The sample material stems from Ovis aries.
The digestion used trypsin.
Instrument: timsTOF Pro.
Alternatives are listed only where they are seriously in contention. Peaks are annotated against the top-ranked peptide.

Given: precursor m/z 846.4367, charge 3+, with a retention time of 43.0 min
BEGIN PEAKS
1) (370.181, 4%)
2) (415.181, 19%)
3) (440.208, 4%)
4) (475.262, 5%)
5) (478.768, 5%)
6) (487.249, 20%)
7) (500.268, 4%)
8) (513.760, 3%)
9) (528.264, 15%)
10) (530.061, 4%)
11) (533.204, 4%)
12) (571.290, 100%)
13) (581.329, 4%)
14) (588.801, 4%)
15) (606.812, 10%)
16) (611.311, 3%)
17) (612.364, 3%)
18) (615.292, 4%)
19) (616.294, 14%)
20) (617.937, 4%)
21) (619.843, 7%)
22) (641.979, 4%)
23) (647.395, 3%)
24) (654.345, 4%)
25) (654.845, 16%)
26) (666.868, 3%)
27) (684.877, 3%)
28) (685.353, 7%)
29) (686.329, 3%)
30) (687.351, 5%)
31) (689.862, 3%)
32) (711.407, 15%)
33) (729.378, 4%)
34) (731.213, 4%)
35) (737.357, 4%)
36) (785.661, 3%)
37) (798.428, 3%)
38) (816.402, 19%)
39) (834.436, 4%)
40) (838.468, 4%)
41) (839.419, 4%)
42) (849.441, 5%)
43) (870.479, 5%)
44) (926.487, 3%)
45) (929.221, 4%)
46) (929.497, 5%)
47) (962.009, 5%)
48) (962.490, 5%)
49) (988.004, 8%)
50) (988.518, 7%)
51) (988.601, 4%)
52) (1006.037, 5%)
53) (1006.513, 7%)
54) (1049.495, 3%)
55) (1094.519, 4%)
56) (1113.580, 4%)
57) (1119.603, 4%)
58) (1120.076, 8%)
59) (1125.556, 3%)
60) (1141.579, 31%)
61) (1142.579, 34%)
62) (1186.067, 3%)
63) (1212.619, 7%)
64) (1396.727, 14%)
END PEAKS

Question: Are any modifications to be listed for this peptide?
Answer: No modifications to list.

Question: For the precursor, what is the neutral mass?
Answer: The calculation (m/z − 1.00728) × 3 returns 2536.288 Da.

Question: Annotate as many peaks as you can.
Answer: y5 at 487.249, y6 at 616.294, y7 at 729.378, y8 at 816.402, y9 at 929.497, y11 at 1141.579, y11++ at 571.290, y12 at 1212.619, y12++ at 606.812, y18++ at 926.487, y19++ at 962.009, b4 at 415.181, b5 at 528.264, b6 at 615.292, b7 at 686.329, b11 at 1125.556, b12++ at 619.843, b14 at 1396.727, y10-H2O++ at 513.760, b12-NH3++ at 611.311, b13-H2O++ at 654.345, b13-NH3++ at 654.845, b14-H2O++ at 689.862, a5 at 500.268, y11 M+1 at 1142.579

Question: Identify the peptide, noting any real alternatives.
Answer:
1. ADLDISAPKVDISAPDLSIEGPEGK (firm)

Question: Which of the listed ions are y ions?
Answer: y5, y6, y7, y8, y9, y11, y12, y18 and y19.

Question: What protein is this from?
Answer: PDZ domain-containing protein (JEQ12_011133, A0A835ZU67), residues 1071 to 1095; the same sequence is also encoded elsewhere (other genes: 1).

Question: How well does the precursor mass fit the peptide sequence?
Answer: Taking 846.4376 as the calculated m/z, the error equals -1.0 ppm.